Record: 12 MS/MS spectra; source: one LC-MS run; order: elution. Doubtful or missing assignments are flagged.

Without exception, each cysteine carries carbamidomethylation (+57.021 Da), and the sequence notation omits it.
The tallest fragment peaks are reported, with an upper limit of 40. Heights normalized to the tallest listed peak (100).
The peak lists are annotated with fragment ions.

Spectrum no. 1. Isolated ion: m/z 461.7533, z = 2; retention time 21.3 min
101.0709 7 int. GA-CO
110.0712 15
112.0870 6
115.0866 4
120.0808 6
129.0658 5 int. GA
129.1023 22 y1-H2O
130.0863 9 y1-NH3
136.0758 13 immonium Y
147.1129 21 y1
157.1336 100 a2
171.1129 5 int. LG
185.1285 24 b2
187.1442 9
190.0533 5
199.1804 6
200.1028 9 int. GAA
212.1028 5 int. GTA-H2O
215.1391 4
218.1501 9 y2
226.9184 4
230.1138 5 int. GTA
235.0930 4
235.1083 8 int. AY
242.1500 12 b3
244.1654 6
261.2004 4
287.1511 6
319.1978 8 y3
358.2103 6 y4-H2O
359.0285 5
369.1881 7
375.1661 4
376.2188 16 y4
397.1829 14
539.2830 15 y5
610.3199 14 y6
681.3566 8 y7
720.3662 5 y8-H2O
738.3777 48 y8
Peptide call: ALGAAYGTAK
Certainty: high, 99%
Precursor mass error: +0.1 ppm; Neutral mass: 921.492 Da

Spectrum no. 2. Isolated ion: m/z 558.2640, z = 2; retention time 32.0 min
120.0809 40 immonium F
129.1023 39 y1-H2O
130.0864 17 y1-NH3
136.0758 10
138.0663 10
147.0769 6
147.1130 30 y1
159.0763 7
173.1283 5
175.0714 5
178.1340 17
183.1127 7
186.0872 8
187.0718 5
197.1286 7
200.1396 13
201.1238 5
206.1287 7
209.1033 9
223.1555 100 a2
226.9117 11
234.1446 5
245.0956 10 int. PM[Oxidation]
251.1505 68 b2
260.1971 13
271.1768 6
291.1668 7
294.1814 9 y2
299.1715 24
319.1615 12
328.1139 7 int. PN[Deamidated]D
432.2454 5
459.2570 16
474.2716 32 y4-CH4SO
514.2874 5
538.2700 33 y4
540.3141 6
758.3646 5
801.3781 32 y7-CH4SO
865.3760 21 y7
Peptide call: HLPN[Deamidated]DPM[Oxidation]FK
Certainty: fairly high, 90%
Precursor mass error: +1.5 ppm; Neutral mass: 1114.513 Da

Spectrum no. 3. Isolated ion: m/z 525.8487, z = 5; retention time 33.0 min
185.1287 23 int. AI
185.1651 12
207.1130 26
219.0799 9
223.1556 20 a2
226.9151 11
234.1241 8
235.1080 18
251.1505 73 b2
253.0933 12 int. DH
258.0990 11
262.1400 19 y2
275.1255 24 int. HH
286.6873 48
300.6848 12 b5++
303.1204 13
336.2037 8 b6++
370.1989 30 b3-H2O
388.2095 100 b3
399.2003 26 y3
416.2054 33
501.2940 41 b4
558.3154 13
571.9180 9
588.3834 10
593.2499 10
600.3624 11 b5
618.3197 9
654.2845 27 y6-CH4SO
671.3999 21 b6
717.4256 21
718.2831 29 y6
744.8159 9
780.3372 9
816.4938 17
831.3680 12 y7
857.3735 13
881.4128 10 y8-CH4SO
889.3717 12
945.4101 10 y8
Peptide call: IHHLVAIAM[Dioxidation]AHEMGHNLGM[Oxidation]DHDK
Certainty: very low, 20%
Other contenders: IHHLVAIAMAHEM[Dioxidation]GHNLGM[Oxidation]DHDK (very low, 20%); something unlisted (low, 60%)
Neutral mass: 2624.207 Da

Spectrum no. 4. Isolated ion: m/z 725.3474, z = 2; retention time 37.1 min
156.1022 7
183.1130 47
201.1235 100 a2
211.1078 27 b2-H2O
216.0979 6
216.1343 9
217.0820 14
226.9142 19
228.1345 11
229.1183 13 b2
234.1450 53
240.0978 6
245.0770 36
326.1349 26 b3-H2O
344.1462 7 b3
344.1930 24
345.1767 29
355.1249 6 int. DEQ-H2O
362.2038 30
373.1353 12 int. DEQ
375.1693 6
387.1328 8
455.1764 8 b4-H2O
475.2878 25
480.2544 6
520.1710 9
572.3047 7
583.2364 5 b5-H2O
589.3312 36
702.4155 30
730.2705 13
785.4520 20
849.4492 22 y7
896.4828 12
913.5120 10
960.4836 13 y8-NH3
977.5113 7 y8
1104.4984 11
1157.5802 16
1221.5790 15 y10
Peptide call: EVDEQM[Dioxidation]LAIQNK
Certainty: very low, 35%
Other contenders: something unlisted (medium, 65%)
Neutral mass: 1448.680 Da

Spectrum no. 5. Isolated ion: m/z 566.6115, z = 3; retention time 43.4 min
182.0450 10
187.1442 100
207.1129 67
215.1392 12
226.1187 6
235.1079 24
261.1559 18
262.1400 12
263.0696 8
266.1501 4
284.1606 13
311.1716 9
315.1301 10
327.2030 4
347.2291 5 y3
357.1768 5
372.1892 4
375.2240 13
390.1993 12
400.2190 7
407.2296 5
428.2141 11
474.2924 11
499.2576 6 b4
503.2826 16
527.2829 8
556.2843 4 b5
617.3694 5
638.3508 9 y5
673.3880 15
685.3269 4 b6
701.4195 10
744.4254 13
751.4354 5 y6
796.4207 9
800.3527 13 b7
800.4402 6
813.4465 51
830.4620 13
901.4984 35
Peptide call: RNVEGQ[Deamidated]DM[Oxidation]LYQSLK
Certainty: fairly high, 85%
Other contenders: something unlisted (very low, 15%)
Precursor mass error: +2.1 ppm; Neutral mass: 1696.813 Da

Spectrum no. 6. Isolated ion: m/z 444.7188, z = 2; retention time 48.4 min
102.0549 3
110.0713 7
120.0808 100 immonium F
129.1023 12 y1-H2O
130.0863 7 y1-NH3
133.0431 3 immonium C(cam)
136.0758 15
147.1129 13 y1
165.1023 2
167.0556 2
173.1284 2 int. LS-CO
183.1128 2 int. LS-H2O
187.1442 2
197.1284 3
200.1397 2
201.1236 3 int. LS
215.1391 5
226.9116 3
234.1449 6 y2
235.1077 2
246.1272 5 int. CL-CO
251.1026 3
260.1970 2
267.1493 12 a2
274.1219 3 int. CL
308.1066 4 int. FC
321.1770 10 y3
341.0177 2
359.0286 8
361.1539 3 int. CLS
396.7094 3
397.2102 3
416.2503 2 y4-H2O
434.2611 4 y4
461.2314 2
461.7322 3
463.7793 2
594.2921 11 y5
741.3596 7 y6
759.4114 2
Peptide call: FFCLSSK
Certainty: high, 99%
Precursor mass error: +2.2 ppm; Neutral mass: 887.423 Da

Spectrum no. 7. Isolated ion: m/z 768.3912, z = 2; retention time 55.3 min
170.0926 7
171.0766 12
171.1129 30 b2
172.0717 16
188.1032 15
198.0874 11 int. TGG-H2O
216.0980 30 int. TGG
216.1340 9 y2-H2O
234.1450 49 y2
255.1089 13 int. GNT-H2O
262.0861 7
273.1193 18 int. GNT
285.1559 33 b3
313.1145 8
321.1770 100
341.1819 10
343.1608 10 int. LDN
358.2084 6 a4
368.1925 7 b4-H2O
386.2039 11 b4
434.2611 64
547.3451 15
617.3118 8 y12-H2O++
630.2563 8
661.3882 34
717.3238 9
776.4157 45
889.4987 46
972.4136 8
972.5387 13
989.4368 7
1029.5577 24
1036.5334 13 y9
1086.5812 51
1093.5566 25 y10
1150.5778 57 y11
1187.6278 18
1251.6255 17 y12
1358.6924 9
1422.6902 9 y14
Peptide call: IGNTGGM[Dioxidation]LDNILASK
Certainty: medium, 80%
Other contenders: something unlisted (very low, 20%)
Neutral mass: 1534.768 Da

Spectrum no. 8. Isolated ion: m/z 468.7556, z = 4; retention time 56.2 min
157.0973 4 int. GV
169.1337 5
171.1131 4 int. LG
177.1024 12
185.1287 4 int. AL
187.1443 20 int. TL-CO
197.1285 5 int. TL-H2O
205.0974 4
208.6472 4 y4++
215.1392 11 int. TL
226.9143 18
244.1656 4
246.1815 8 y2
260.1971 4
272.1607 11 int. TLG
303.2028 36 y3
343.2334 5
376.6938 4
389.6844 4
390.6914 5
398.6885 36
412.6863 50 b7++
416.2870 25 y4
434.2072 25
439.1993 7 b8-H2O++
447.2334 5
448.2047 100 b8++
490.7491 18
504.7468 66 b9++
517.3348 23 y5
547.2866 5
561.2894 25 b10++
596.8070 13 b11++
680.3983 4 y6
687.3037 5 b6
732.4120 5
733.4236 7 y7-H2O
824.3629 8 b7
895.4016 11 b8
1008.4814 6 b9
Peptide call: N[Deamidated]GQTREHALLAYTLGVK
Certainty: fairly high, 90%
Other contenders: NGQ[Deamidated]TREHALLAYTLGVK (very low, 5%)
Precursor mass error: +1.7 ppm; Neutral mass: 1870.993 Da

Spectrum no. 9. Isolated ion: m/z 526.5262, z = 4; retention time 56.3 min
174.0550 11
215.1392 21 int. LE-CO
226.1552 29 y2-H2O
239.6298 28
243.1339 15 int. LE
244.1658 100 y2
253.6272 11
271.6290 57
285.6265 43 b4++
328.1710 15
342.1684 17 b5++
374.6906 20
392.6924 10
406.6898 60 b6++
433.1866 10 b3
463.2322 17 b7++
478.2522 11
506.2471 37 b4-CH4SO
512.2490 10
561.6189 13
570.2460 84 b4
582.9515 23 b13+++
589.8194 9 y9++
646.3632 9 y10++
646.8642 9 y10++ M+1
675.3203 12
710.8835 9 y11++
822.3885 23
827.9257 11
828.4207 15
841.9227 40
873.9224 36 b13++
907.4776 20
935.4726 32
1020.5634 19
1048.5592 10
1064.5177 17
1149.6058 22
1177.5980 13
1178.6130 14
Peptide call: M[Oxidation]REHLELFW[Dioxidation]SRVNIPK
Certainty: very low, 35%
Other contenders: something unlisted (medium, 65%)
Neutral mass: 2102.076 Da

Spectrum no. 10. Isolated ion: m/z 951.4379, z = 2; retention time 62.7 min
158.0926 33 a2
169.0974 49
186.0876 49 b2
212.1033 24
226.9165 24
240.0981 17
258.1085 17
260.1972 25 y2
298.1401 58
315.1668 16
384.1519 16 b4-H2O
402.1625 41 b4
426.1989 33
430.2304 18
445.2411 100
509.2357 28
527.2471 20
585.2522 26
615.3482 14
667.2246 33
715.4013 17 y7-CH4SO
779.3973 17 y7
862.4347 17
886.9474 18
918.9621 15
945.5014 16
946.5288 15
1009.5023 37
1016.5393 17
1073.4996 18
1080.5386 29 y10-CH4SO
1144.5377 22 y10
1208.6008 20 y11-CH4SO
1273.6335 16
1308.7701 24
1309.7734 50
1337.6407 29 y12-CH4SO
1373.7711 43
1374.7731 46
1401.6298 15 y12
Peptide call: NATN[Deamidated]VEQSFMTM[Oxidation]AAEIK
Certainty: medium, 80%
Other contenders: something unlisted (very low, 20%)
Neutral mass: 1900.861 Da

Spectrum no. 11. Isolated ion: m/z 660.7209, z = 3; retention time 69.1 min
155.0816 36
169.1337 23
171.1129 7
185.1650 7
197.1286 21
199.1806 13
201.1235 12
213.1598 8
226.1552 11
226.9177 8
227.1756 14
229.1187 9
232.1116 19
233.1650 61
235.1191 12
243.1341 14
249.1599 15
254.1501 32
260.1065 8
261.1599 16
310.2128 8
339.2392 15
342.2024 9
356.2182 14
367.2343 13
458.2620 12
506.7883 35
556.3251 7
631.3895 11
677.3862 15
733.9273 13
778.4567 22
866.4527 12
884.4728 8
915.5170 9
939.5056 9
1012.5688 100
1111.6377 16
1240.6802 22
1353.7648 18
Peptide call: unassigned
Neutral mass: 1979.141 Da

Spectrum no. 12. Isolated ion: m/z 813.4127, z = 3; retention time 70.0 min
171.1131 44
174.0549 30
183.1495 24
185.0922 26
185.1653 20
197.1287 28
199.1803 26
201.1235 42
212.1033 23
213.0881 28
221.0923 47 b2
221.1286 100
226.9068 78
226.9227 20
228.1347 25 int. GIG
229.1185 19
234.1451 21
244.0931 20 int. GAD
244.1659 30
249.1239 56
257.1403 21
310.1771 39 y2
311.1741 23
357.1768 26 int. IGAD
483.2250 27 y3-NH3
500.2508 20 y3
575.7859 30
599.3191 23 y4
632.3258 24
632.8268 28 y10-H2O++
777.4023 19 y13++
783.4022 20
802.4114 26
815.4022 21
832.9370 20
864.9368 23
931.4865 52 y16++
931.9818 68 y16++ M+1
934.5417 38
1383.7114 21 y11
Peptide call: YGIGADPPNAVTGHFTQIVW[Trp->Kynurenin]YK
Certainty: low, 40%
Other contenders: something unlisted (low, 60%)
Neutral mass: 2437.216 Da

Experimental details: The proteins underwent trypsin digestion. Instrument: Orbitrap Exploris 480 (fragmentation by HCD).